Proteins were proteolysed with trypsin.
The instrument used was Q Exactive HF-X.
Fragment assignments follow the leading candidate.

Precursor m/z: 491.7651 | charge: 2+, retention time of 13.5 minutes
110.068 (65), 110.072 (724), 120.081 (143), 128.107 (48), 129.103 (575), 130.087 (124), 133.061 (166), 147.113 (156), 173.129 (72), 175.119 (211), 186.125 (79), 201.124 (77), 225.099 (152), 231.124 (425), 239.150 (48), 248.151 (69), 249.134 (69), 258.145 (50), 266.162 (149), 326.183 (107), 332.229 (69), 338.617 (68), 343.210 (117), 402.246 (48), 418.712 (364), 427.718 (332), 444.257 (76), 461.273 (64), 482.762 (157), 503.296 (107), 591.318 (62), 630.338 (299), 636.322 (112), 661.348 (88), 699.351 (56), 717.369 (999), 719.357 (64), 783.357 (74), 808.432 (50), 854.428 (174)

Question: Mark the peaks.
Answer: 110.072 imm. H; 175.119 y1; 225.099 int HS; 248.151 b2-H2O; 249.134 b2-NH3; 266.162 b2; 326.183 y3-NH3; 343.210 y3; 418.712 y7-H2O^2+; 427.718 y7^2+; 444.257 y4; 482.762 parent-H2O^2+; 630.338 y5; 717.369 y6; 719.357 b6-H2O; 854.428 y7

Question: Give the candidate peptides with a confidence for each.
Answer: KHSWTPAR (confidence 0.99)

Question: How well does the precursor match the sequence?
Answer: Using the theoretical m/z of 491.7645, one obtains an error of +1.2 ppm.

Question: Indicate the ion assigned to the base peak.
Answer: Identity of m/z 717.369: y6 - the last 6 residues (SWTPAR), charge 1+.

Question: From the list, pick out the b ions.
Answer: b2.